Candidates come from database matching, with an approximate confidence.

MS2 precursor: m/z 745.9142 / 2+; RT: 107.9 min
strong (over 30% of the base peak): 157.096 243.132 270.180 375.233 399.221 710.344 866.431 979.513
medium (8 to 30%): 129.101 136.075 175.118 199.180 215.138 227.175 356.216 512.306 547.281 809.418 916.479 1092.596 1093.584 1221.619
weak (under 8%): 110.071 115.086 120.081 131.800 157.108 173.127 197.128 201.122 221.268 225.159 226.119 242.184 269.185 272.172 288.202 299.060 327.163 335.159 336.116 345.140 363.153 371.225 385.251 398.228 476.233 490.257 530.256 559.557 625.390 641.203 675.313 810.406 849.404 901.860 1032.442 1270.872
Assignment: [Carbamyl]-LLEIIGVYGDSLR (good, 90%)
Modified residues: carbamylation on the N-terminus | Elemental formula: C67H111N17O21 | Calculated monoisotopic mass: 1489.8140 Da | Bonds covered: 12 of 12 | Measured neutral mass: 1489.814 Da
Peak identities:
129.101: a1
136.075: imm Y
157.096: b1
157.108: y1-H2O
173.127: int. SL-CO
175.118: y1
199.180: int. II-CO
201.122: int. SL
215.138: int. LE-CO
227.175: int. II
242.184: a2
243.132: int. LE
270.180: b2
288.202: y2
336.116: int. YGD
356.216: int. LEI
371.225: a3
375.233: y3
399.221: b3
490.257: y4
512.306: b4
530.256: y5-NH3
547.281: y5
625.390: b5
710.344: y6
809.418: y7
849.404: y8-NH3
866.431: y8
979.513: y9
1092.596: y10

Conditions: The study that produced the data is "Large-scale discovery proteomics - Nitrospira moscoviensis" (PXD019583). Organism(s): Nitrospira moscoviensis. Sample details: run type: fraction series; strain: M-1; genome: NZ_CP011801.1; material: cells; medium: NOB mineral salts medium with nitrite; setting: membrane bioreactor, steady state; extract: soluble protein fraction, high pH reversed-phase fractionated; fraction: high pH fraction 6. Enzymatic digestion was performed using trypsin. Acquired on Q Exactive.